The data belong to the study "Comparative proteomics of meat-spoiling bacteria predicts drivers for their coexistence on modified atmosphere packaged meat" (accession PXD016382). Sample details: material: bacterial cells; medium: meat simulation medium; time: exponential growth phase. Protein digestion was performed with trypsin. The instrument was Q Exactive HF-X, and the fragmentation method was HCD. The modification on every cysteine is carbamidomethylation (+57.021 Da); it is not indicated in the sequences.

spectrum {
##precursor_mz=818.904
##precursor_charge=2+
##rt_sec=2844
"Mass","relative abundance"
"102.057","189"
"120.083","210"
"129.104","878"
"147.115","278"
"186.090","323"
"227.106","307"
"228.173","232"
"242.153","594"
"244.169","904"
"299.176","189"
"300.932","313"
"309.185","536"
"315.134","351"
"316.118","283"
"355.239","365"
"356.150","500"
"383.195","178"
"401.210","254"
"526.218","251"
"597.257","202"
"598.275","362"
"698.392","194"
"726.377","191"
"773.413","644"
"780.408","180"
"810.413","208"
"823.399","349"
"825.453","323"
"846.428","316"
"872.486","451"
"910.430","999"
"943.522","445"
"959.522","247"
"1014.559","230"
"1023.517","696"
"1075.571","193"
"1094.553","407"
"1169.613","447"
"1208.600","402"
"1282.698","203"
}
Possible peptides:
1. AN[+0.9840]ELNALSTAEM[+15.9949]VEK	55%
2. ANELNALSTAEM[+15.9949]VEK selected as M+1	5%
A deamidated peptide is hard to tell from a heavier isotope of the unmodified one.
Neutral mass: 1635.793 Da
Labelled peaks for the leading candidate: y1 at 147.115 | y7 at 823.399 | y8 at 910.430 | y9 at 1023.517 | y10 at 1094.553 | y11 at 1208.600 | b3 at 316.118 | y1-H2O at 129.104 | y8-CH4SO at 846.428 | y9-CH4SO at 959.522 | b5-NH3 at 526.218 | b6-NH3 at 597.257 | internal LNA at 299.176 | immonium E at 102.057